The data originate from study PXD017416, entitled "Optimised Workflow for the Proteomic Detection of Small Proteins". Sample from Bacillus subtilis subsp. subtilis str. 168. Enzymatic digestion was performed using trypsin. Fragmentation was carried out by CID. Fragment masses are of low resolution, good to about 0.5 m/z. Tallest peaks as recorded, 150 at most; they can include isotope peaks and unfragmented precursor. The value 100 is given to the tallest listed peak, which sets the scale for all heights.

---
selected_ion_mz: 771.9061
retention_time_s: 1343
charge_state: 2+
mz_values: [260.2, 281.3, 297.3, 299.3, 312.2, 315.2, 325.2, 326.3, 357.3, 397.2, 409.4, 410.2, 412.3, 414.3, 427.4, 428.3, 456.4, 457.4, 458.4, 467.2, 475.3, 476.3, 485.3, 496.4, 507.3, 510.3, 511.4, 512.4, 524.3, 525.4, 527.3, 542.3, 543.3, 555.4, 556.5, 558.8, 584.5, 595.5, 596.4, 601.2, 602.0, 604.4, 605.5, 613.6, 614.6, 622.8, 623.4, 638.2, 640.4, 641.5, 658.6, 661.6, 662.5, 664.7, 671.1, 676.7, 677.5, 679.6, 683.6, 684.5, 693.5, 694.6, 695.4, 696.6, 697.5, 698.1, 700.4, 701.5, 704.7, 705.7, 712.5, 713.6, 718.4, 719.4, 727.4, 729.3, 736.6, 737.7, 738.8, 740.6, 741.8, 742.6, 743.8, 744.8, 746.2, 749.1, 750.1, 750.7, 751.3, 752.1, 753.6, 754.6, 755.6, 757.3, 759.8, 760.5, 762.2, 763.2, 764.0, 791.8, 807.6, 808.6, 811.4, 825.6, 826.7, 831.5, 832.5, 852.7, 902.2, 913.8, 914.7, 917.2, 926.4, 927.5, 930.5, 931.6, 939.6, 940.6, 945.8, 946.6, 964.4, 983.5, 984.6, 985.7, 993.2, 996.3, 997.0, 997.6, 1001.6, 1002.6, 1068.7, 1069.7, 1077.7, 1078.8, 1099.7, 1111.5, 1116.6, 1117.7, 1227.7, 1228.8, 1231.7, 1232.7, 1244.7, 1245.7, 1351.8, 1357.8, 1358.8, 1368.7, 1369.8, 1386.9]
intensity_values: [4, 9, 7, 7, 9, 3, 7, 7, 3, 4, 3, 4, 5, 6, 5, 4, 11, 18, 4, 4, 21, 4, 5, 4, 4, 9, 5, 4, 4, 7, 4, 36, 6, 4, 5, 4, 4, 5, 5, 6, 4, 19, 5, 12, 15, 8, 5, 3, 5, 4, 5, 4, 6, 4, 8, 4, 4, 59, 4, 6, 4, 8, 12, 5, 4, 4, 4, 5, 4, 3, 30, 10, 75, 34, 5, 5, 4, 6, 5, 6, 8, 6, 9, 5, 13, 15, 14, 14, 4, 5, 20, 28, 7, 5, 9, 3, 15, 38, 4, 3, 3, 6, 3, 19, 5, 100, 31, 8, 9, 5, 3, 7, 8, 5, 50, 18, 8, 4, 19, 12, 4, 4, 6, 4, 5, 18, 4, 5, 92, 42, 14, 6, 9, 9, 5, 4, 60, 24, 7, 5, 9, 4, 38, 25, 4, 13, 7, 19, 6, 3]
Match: GKIQDAVLNEYHR
Estimated confidence: secure
Chemical formula: C67H107N21O21 | Calculated monoisotopic mass: 1541.7950 Da | Error: +1.7 ppm | Cleavages seen: 11 of 12 | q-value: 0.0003 | Order not fixed by the main ion series: G1-K2
Fragment annotation:
ion	m/z
y6	831.5
y8	1001.6
y5	718.4
y9	1116.6
y11++	679.6
y7	930.5
y8 M+1	1002.6
y10	1244.7
precursor-H2O++	763.2
b5	542.3
y5 M+1	719.4
y6 M+1	832.5
b7	712.5
y10 M+1	1245.7
y9 M+1	1117.7
y3	475.3
y4	604.4
b8	825.6
b12	1368.7
y7 M+1	931.6
b10	1068.7
y11	1357.8
b7-NH3	695.4
b7 M+1	713.6
b3-H2O	281.3
b11	1231.7
y2	312.2
b9	939.6
b7-H2O	694.6
b5-NH3	525.4
y11 M+1	1358.8
b3	299.3
b12 M+1	1369.8
y8-NH3	984.6
b10 M+1	1069.7
b8-NH3	808.6
b5 M+1	543.3
b4	427.4
b8 M+1	826.7
b6-NH3	596.4
y4 M+1	605.5
b7-NH3 M+1	696.6
b6-H2O	595.5
b4-NH3	410.2
b5-H2O	524.3
y5-H2O	700.4
y8-H2O	983.5
y3 M+1	476.3
y8-NH3 M+1	985.7
b9 M+1	940.6
b11 M+1	1232.7
b12-NH3	1351.8
b4-H2O	409.4
b8-H2O	807.6